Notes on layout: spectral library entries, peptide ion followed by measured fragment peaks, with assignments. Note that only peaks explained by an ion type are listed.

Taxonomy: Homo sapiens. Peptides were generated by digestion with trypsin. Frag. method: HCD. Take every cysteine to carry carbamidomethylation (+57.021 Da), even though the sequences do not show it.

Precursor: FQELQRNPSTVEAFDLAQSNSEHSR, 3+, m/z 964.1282
120.080 45 Imm-F
175.119 13 y1
201.123 10 internal TV
229.118 14 internal VE
259.107 11 b2-17
262.150 12 y2
263.102 9 internal FD
276.134 44 b2
300.155 11 internal VEA
334.139 13 internal AFD
382.182 9 y3-17
399.209 23 y3
405.176 20 b3
464.198 10 y8-17^2
541.770 10 b9-18^2
550.778 9 b9^2
592.295 25 b10-18^2
592.797 25 b10-18^2 M+1
601.300 16 b10^2
615.283 14 y5
641.828 12 b11-18^2
706.348 10 b12-18^2
715.353 11 b12^2
729.326 20 y6
802.422 18 b6
816.358 76 y7
888.464 9 a7
916.463 45 b7
926.405 10 y8-18
927.392 21 y8-17
944.417 84 y8
998.421 16 y9-17
1015.453 100 y9
1100.544 10 b9
1128.539 45 y10
1201.603 19 b10
1243.562 37 y11
1272.660 13 a11
1300.667 21 b11
1308.111 13 y23^2
1373.600 9 y12-17
1390.628 22 y12
1391.638 24 y12 M+1
1429.711 19 b12
1461.671 32 y13
1573.684 9 y14-17
1590.709 24 y14
Posterior probability: 0.99

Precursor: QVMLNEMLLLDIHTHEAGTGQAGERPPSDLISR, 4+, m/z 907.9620
342.152 35 b3-17
342.201 40 internal LLD
359.176 15 b3
488.315 27 y4
698.315 26 b6-17
739.360 13 y21^3
739.700 20 y21^3 M+1
777.058 24 y22^3
815.401 17 y23^3
820.921 14 y16^2
853.089 21 y24^3
856.443 19 y17^2
884.478 14 y8
890.793 18 y25^3
891.124 32 y25^3 M+1
903.456 47 precursor-18^4
903.708 100 precursor-17^4
903.956 83 precursor-17^4 M+1
920.955 15 y18^2
928.486 28 y26^3
972.182 22 y27^3
989.491 27 y19^2
989.995 36 y19^2 M+1
1009.510 21 b28^3
1015.179 18 y28^3
1040.016 32 y20^2
1053.197 37 y29^3
1090.884 17 y30^3
1108.546 24 y21^2
1134.578 24 y31^3
1193.087 24 b22-18^2
1222.594 14 y23^2
1223.103 24 y23^2 M+1
1279.141 13 y24^2
1282.645 14 b11-18
1335.682 14 y25^2
Posterior probability: 0.99

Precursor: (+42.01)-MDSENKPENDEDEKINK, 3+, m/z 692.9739
146.063 75 a1
147.113 24 y1
174.058 100 b1
189.086 7 internal SE-28
199.071 9 internal SE-18
203.066 18 internal DS
217.081 17 internal SE
243.145 27 y2-18
261.156 48 y2
289.085 40 b2
358.106 10 b3-18
374.240 17 y3
376.117 9 b3
429.223 8 y7-18^2
502.335 20 y4
552.764 7 y9^2
596.948 9 y15^3
631.374 24 y5
635.283 24 y16^3
665.806 48 y11^2
687.296 20 precursor-17^3
729.853 9 y12^2
746.404 24 y6
786.877 32 y13^2
842.888 21 y14-17^2
851.393 24 y14^2
875.438 7 y7
886.410 19 y15-17^2
894.911 42 y15^2
943.918 43 y16-17^2
952.428 94 y16^2
990.483 18 y8
1312.598 7 y11-18
1313.608 10 y11-18 M+1
1330.612 81 y11
Posterior probability: 0.99

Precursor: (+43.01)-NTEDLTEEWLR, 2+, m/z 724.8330
102.055 18 Imm-E
158.055 43 b1
159.091 10 Imm-W
175.119 18 y1
241.092 19 b2-18
259.102 19 b2
288.201 16 y2
346.122 14 internal TED
370.135 14 b3-18
371.117 9 b3-17
459.210 9 internal TEDL
474.280 18 y3
503.171 16 b4
603.321 15 y4
732.365 38 y5
833.412 100 y6
946.491 45 y7
1061.520 90 y8
1190.564 32 y9
1291.604 28 y10
Posterior probability: 0.99

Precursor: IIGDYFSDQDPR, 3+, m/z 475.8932
101.071 2 Imm-Q
120.081 77 Imm-F
136.076 33 Imm-Y
175.071 1 internal SD-28
175.119 11 y1
199.180 16 a2
203.066 3 internal SD
227.175 6 b2
244.093 4 internal DQ
254.160 2 y2-18
255.145 4 y2-17
272.171 100 y2
279.096 2 internal DY
283.144 3 internal YF-28
286.140 7 internal IGD
311.139 4 internal YF
336.118 10 internal GDY
387.195 1 y3
399.227 6 b4
449.203 7 internal IGDY
498.232 1 y4-17
515.253 6 y4
562.283 4 b5
630.280 7 y5
699.305 1 y6-18
717.319 12 y6
864.389 2 y7
Posterior probability: 0.99

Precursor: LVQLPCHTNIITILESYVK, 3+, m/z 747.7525
185.165 100 a2
213.160 45 b2
214.153 22 internal QL-28
216.098 11 internal TN
228.134 24 internal VQ
242.150 15 internal QL
246.181 12 y2
341.217 82 b3
454.300 13 b4
496.275 23 y4
532.268 12 b9^2
610.237 18 internal PCHTN
625.319 19 y5
687.373 16 b12-17^2
723.322 25 internal PCHTNI
738.401 60 y6
765.927 19 y13^2
851.486 26 y7
885.467 16 y15-18^2
885.963 24 y15-17^2
894.470 81 y15^2
951.010 14 y16^2
951.513 30 y16^2 M+1
952.534 91 y8
1006.041 14 y17-18^2
1006.531 41 y17-17^2
1063.520 21 b9
1065.623 45 y9
1176.610 18 b10
1178.692 12 y10
1292.734 17 y11
1393.795 14 y12
Posterior probability: 0.99